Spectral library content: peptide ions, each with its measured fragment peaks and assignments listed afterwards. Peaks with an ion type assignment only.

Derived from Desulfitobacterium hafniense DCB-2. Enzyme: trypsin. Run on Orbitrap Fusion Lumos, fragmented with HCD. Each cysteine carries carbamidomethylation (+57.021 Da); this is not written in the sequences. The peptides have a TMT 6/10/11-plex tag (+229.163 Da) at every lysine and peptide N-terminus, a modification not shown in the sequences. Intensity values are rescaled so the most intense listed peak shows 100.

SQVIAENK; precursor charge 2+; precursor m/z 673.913
> 200.141(2) (internal QV-CO)
> 228.136(2) (internal QV)
> 230.172(100) (intact tag)
> 289.210(9) (a1+)
> 317.205(19) (b1+)
> 376.279(15) (y1+)
> 417.270(11) (a2+)
> 427.255(4) (b2-H2O+)
> 445.265(43) (b2+)
> 473.297(3) (y2-NH3+)
> 490.323(18) (y2+)
> 516.339(21) (a3+)
> 544.334(35) (b3+)
> 619.366(9) (y3+)
> 629.424(6) (a4+)
> 657.419(28) (b4+)
> 665.397(4) (prec-NH3++)
> 690.404(31) (y4+)
> 700.463(2) (a5+)
> 728.456(16) (b5+)
> 803.488(19) (y5+)
> 829.506(4) (a6+)
> 857.499(15) (b6+)
> 902.558(11) (y6+)
> 953.532(2) (b7-H2O+)
> 971.543(4) (b7+)
> 1030.616(6) (y7+)
Match probability: 0.99

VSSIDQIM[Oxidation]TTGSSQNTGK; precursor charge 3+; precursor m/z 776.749
> 101.072(7) (imm(Q))
> 230.172(63) (intact tag)
> 244.095(8) (internal DQ)
> 301.247(7) (a1+)
> 329.242(16) (b1+)
> 376.280(25) (y1+)
> 416.274(7) (b2+)
> 433.302(38) (y2+)
> 485.297(6) (b3-H2O+)
> 503.309(37) (b3+)
> 534.350(24) (y3+)
> 616.392(22) (b4+)
> 631.365(8) (y4-NH3+)
> 648.395(26) (y4+)
> 731.421(80) (b5+)
> 831.485(14) (a6+)
> 859.481(100) (b6+)
> 863.487(9) (y6+)
> 944.572(9) (a7+)
> 950.521(8) (y7+)
> 972.565(35) (b7+)
> 1007.542(19) (y8+)
> 1108.590(12) (y9+)
> 1119.600(7) (b8+)
> 1209.646(8) (y10+)
Match probability: 0.99

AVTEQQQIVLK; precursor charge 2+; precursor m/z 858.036
> 101.072(2) (imm(Q))
> 102.056(2) (imm(E))
> 230.172(100) (intact tag)
> 273.215(23) (a1+)
> 301.210(62) (b1+)
> 359.159(5) (internal TEQ)
> 372.284(14) (a2+)
> 376.279(41) (y1+)
> 385.186(3) (internal QQQ)
> 400.280(30) (b2+)
> 415.290(7) (y5++)
> 473.332(7) (a3+)
> 483.318(6) (b3-H2O+)
> 489.364(28) (y2+)
> 501.328(16) (b3+)
> 588.433(24) (y3+)
> 602.378(9) (a4+)
> 630.371(20) (b4+)
> 701.520(7) (y4+)
> 730.437(9) (a5+)
> 758.432(14) (b5+)
> 829.578(8) (y5+)
> 886.491(19) (b6+)
> 997.523(4) (b7-NH3+)
> 1014.550(22) (b7+)
> 1127.632(7) (b8+)
> 1128.641(9) (b8+ iso1)
> 1226.706(5) (b9+)
Match probability: 0.99

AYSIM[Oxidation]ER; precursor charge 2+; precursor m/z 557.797
> 102.056(2) (imm(E))
> 112.088(2) (imm(R-NH3))
> 136.077(5) (imm(Y))
> 158.094(7) (y1-NH3+)
> 175.121(30) (y1+)
> 230.173(21) (intact tag)
> 273.215(10) (a1+)
> 286.154(10) (y2-H2O+)
> 287.138(5) (y2-NH3+)
> 301.211(16) (b1+)
> 304.165(7) (y2+)
> 387.203(3) (y3-CH4SO+)
> 436.281(9) (a2+)
> 464.276(17) (b2+)
> 500.288(2) (y4-CH4SO+)
> 523.313(8) (a3+)
> 525.798(100) (prec-CH4SO++)
> 533.298(7) (b3-H2O+)
> 551.309(45) (b3+)
> 587.321(5) (y5-CH4SO+)
> 636.398(33) (a4+)
> 646.383(5) (b4-H2O+)
> 664.394(22) (b4+)
> 747.431(13) (b5-CH4SO+)
> 750.385(11) (y6-CH4SO+)
> 811.430(1) (b5+)
> 876.475(5) (b6-CH4SO+)
Match probability: 0.99

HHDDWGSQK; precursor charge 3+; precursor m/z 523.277
> 101.072(2) (imm(Q))
> 110.072(40) (imm(H))
> 145.062(2) (internal GS)
> 159.093(59) (imm(W))
> 216.100(2) (internal SQ)
> 230.172(67) (intact tag)
> 244.160(5) (y2-NH3++)
> 252.650(18) (b2++)
> 253.095(13) (internal HD)
> 274.121(4) (internal DW-CO)
> 301.159(4) (b3-H2O++)
> 302.116(2) (internal DW)
> 310.164(58) (b3++)
> 339.237(16) (a1+)
> 358.673(11) (b4-H2O++)
> 367.233(84) (b1+)
> 367.678(100) (b4++)
> 368.123(14) (internal HDD)
> 376.279(57) (y1+)
> 451.713(2) (b5-H2O++)
> 460.719(5) (b5++)
> 474.166(2) (internal DDWG)
> 476.298(8) (a2+)
> 480.224(3) (b6-H2O++)
> 486.329(3) (y2-H2O+)
> 487.313(22) (y2-NH3+)
> 489.230(11) (b6++)
> 504.293(16) (b2+)
> 504.339(29) (y2+)
> 573.361(3) (y3-H2O+)
> 574.345(2) (y3-NH3+)
> 591.372(38) (y3+)
> 619.321(18) (b3+)
> 630.383(9) (y4-H2O+)
> 631.368(5) (y4-NH3+)
> 648.393(76) (y4+)
> 716.338(3) (b4-H2O+)
> 734.348(50) (b4+)
> 816.468(2) (y5-H2O+)
> 817.452(2) (y5-NH3+)
> 834.474(16) (y5+)
> 892.433(3) (a5+)
> 920.429(2) (b5+)
> 949.501(7) (y6+)
> 977.451(2) (b6+)
> 1046.472(2) (b7-H2O+)
> 1064.528(4) (y7+)
Match probability: 0.99